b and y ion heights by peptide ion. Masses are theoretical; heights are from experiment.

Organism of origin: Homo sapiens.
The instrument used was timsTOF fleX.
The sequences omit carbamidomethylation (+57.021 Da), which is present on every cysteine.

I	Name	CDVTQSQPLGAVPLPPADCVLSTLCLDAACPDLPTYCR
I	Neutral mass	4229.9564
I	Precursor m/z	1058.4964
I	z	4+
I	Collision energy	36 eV
peak_mz|Abundance|Ion
591.258|8|y9++
662.295|19|y11++
691.272|31|b6+
719.808|60|y12++
819.330|47|b7+
856.365|22|y14++
912.908|43|y15++
916.383|57|b8+
924.424|9|y7+
1006.947|50|y17++
1021.477|100|y8+
1029.467|47|b9+
1063.489|31|y18++
1086.488|25|b10+
1157.526|31|b11+
1181.508|44|y9+
1439.666|10|y25++
1488.192|40|y26++

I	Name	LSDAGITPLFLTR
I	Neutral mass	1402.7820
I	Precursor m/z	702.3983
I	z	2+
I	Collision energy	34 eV
peak_mz|Abundance|Ion
658.341|16|b7+
847.504|7|y7+
960.588|47|y8+
1015.546|19|b10+
1017.609|100|y9+
1088.646|40|y10+

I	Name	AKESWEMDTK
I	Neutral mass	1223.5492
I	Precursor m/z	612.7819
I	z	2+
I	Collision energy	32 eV
peak_mz|Abundance|Ion
809.350|41|y6+
896.382|82|y7+
977.403|100|b8+
1025.424|82|y8+
1078.451|45|b9+

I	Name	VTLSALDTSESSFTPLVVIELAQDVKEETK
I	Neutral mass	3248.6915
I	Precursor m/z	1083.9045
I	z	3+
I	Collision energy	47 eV
peak_mz|Abundance|Ion
888.467|48|b9+
906.012|83|y16++
956.536|62|y17++
976.495|81|y8+
1017.510|35|b10+
1030.070|100|y18++
1047.532|16|y9+
1073.586|74|y19++
1117.102|81|y20++
1181.623|38|y21++

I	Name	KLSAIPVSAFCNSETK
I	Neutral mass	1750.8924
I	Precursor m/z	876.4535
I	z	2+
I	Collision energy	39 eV
peak_mz|Abundance|Ion
738.309|30|y6+
885.377|14|y7+
1014.598|31|b10+
1043.446|12|y9+
1239.567|100|y11+